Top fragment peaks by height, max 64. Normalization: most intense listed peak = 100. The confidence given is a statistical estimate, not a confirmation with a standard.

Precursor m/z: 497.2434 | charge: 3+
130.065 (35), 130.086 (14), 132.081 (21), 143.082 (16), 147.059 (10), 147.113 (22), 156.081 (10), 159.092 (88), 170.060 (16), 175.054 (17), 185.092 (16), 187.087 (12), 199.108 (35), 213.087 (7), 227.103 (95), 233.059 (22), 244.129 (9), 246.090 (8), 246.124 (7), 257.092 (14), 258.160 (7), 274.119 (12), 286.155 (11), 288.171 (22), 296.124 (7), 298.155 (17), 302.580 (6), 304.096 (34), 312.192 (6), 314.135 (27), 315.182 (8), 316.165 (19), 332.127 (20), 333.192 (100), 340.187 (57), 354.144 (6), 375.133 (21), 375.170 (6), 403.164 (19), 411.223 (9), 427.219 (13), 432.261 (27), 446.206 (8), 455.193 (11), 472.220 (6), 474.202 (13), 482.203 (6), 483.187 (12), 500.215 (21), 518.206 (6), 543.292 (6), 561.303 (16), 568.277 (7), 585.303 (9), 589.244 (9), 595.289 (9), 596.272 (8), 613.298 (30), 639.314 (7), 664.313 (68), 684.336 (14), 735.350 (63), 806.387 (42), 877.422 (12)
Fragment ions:
mz,ion
147.11,y1
333.19,y2
432.26,y3
561.30,y4
664.31,y5
735.35,y6
806.39,y7
877.42,y8
274.12,b2
500.22,b4
613.30,b5
684.34,b6
130.09,y1-NH3
315.18,y2-H2O
316.17,y2-NH3
543.29,y4-H2O
482.20,b4-H2O
595.29,b5-H2O
246.12,a2
472.22,a4
585.30,a5
143.08,int(AA)
147.06,int(AC-CO)
175.05,int(AC)
185.09,int(SP)
199.11,int(PE-CO)
227.10,int(PE)
233.06,int(CE)
246.09,int(AAC)
258.16,int(VW-CO)
286.16,int(VW)
296.12,int(SPE-H2O)
304.10,int(ACE)
314.14,int(SPE)
332.13,int(CEV)
340.19,int(PEL)
375.13,int(AACE)
403.16,int(ACEV)
411.22,int(PELA)
427.22,int(SPEL)
518.21,int(CEVW)
159.09,Imm-W
Peptide: WSPELAAACEVWK, probability 99%
Molecular formula: C69H100N16O19S | Error: +0.8 ppm | Explained intensity: 80% | Precursor neutral mass: 1488.708 Da

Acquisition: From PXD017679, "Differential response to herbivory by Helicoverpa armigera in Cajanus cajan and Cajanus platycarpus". Source organism: Cajanus cajan. Experimental condition: material: leaf. The peptides come from proteins digested with trypsin. The measurements were made on Q Exactive HF.